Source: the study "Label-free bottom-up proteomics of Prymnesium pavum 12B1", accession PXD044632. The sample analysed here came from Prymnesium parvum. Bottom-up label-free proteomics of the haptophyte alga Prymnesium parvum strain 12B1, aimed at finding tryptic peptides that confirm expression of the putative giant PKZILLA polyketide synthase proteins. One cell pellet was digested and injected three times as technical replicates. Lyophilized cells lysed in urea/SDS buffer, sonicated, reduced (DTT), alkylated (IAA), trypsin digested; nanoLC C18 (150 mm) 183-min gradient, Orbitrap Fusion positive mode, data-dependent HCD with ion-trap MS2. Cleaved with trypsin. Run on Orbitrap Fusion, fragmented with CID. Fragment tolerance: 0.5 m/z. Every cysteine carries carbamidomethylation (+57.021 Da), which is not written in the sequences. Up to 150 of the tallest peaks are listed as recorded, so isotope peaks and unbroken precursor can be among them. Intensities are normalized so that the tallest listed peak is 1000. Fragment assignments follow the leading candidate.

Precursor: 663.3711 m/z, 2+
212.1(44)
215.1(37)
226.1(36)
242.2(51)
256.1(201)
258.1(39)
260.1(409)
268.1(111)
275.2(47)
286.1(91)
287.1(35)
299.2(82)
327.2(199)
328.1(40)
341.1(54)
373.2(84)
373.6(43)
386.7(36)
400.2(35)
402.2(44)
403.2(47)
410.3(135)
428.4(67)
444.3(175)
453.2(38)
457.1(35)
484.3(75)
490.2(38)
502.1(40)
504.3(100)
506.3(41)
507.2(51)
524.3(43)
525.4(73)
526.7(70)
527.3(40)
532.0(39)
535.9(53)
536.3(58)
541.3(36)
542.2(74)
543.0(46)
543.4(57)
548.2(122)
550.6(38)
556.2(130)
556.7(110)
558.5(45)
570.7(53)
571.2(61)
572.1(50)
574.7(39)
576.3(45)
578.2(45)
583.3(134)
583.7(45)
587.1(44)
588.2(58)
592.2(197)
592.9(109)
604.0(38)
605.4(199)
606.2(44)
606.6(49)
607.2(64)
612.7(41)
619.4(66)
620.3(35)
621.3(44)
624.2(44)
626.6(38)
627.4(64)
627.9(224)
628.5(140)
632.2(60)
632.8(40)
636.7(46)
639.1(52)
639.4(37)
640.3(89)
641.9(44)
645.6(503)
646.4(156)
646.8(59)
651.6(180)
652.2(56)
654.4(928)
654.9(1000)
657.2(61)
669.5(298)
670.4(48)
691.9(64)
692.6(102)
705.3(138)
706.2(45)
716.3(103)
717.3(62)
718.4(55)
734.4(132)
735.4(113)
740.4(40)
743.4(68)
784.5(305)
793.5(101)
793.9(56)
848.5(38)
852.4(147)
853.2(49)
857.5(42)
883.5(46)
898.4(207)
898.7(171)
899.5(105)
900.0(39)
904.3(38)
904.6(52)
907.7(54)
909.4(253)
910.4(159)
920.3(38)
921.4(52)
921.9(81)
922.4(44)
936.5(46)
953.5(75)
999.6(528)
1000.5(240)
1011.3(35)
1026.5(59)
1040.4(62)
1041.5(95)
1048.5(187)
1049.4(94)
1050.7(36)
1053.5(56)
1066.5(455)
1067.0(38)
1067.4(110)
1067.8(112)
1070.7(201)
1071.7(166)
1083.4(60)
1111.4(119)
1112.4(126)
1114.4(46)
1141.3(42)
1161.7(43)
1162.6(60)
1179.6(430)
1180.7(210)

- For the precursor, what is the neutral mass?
  1324.728 Da; that is (m/z − 1.00728) times 2.

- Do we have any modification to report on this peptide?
  No, there is none to report.

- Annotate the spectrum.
  y2-H2O (242.2) | b3 (256.1) | y2 (260.1) | a4 (299.2) | b4 (327.2) | y3 (373.2) | b5-H2O (410.3) | b5 (428.4) | y4 (444.3) | b6-H2O (524.3) | b6 (542.2) | y12^2 (627.9) | b7-NH3 (640.3) | precursor-H2O^2 (654.4) | b7 (657.2) | y6 (669.5) | y6+i (670.4) | y7 (784.5) | b10-NH3 (936.5) | b10 (953.5) | y9 (999.6) | y9+i (1000.5) | b11-H2O (1048.5) | b11-H2O+i (1049.4) | b11 (1066.5) | y10 (1070.7) | y10+i (1071.7) | b12-H2O (1161.7) | b12 (1179.6) | b12+i (1180.7)

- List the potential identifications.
  AALATNDPQAIIK
Reliability: 99%

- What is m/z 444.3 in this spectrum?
  The peak at m/z 444.3 comes from y4, that is, the last 4 residues (AIIK), charge 1+.

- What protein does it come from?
  Uncharacterized protein (AB1Y20_003958, A0AB34J8J3), residues 281 to 293.

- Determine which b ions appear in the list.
  b3, b4, b5, b6, b7, b10, b11 and b12.

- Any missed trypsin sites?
  Count: 0.